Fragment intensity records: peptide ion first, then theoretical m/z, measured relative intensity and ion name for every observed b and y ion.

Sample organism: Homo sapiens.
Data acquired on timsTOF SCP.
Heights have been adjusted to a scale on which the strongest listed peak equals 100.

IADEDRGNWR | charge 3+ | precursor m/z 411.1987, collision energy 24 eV
344.686 55 y5^2
361.198 29 y2
402.199 53 y6^2
466.720 61 y7^2
475.241 26 y3
524.234 38 y8^2
529.239 30 b9^2
532.263 25 y4
559.752 100 y9^2

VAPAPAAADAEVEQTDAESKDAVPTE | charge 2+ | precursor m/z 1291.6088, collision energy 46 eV
249.108 19 y2
268.166 34 b3
339.203 26 b4
346.161 100 y3
436.255 31 b5
445.229 19 y4
507.293 38 b6
578.330 36 b7
631.293 16 y6
649.367 16 b8
759.388 4 y7
764.394 23 b9
835.431 10 b10
846.420 28 y8
964.473 9 b11
1046.500 21 y10
1063.542 13 b12
1192.584 16 b13
1262.575 22 y12

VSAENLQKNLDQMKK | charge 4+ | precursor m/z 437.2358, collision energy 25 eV
406.248 61 y3
534.307 43 y4
623.353 100 y10^2
649.334 36 y5
680.374 86 y11^2
744.896 74 y12^2
762.418 41 y6
876.461 65 y7

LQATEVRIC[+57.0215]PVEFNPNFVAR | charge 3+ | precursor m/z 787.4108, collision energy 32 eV
242.150 93 b2
246.156 88 y2
313.187 34 b3
345.224 61 y3
352.198 95 y6^2
409.219 77 y7^2
414.235 76 b4
482.754 56 y8^2
492.293 65 y4
536.284 80 b9^2
543.277 89 b5
584.811 46 b10^2
606.336 48 y5
634.345 100 b11^2
642.346 63 b6
645.336 63 y11^2
698.866 73 b12^2
703.389 96 y6
725.351 72 y12^2
772.401 43 b13^2
817.432 43 y7
829.422 98 b14^2
909.478 60 y15^2
911.531 51 b8
964.500 66 y8
973.999 99 y16^2
1024.523 95 y17^2
1060.041 52 y18^2
1071.562 54 b9
1093.542 12 y9
1192.611 41 y10

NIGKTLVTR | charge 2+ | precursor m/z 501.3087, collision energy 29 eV
228.134 52 b2
276.167 32 y2
375.235 32 y3
413.251 23 b4
488.319 72 y4
589.367 100 y5
717.462 48 y6
774.483 79 y7
827.499 15 b8
887.567 64 y8

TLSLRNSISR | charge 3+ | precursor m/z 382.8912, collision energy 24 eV
375.235 63 y3
415.255 50 b4
423.251 88 y7^2
462.267 75 y4
466.767 100 y8^2
523.309 29 y9^2
576.310 45 y5
932.527 18 y8

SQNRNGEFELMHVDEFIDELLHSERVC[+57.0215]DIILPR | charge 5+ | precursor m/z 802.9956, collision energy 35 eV
272.172 59 y2
385.256 46 y3
393.678 40 b7^2
498.340 35 y4
531.734 14 b9^2
571.329 43 y9^2
600.285 68 b5
611.424 68 y5
635.850 33 y10^2
653.796 30 b11^2
657.306 17 b6
679.366 66 y11^2
722.325 55 b12^2
726.451 16 y6
747.896 100 y12^2
771.860 6 b13^2
786.349 12 b7
804.438 41 y13^2
860.980 27 y14^2
893.894 30 b15^2
925.501 38 y15^2
933.417 6 b8
967.429 31 b16^2
983.015 24 y16^2
1039.557 34 y17^2
1062.460 12 b9
1081.484 32 b18^2
1146.005 24 b19^2
1175.544 19 b10
1259.089 6 b21^2

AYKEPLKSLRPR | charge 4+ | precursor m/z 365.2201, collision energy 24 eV
272.172 51 y2
378.746 85 y6^2
428.273 49 y3
435.288 74 y7^2
483.814 100 y8^2
492.245 49 b4
548.335 50 y9^2
612.383 57 y10^2
628.389 44 y5
869.568 32 y7